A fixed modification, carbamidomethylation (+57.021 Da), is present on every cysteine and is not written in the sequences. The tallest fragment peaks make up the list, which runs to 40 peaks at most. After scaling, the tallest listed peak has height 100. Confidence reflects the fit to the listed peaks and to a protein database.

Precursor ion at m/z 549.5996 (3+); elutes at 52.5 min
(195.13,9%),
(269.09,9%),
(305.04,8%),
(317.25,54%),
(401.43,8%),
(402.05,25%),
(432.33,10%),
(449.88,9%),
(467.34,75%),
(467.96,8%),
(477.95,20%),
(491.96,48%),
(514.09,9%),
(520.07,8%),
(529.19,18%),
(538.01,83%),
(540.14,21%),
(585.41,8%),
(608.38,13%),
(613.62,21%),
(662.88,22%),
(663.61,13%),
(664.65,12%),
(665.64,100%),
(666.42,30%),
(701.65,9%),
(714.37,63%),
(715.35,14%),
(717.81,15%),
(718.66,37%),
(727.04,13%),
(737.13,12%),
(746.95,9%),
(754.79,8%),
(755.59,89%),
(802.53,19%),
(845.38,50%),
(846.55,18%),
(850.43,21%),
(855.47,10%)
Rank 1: HGQVYEMHLNDAAR[Label:13C(6)]
P(correct): 99%
Modifications: a heavy SILAC label on R14 | Theoretical neutral mass: 1645.7727 Da | Protein match: Aminodeoxychorismate synthase (ABZ1, P37254) | Measured neutral mass: 1645.777 Da
What each peak is: [(665.64, "y6"), (755.59, "y13^2+"), (467.34, "y8^2+"), (714.37, "b6"), (845.38, "b7"), (491.96, "b8^2+"), (402.05, "y7^2+"), (662.88, "b11^2+ or y11^2+"), (613.62, "y10^2+"), (802.53, "y7"), (846.55, "b7 isotope"), (715.35, "b6 isotope"), (727.04, "y12^2+"), (195.13, "b2"), (585.41, "b5")]

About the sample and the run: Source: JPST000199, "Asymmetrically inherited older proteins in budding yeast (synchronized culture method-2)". In terms of species, the sample is from Saccharomyces cerevisiae. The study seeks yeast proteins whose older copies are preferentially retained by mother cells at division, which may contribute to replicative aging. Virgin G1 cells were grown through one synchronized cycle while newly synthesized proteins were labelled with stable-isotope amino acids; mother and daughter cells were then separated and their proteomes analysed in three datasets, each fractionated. Experimental condition: run type: fraction series; material: mother cells; time: one synchronized cell cycle from virgin G1 cells; fraction: 11. Proteins were subjected to digestion with trypsin. Analysis was carried out on LTQ Orbitrap. Fragments were measured at unit resolution, so match them within 0.5 m/z.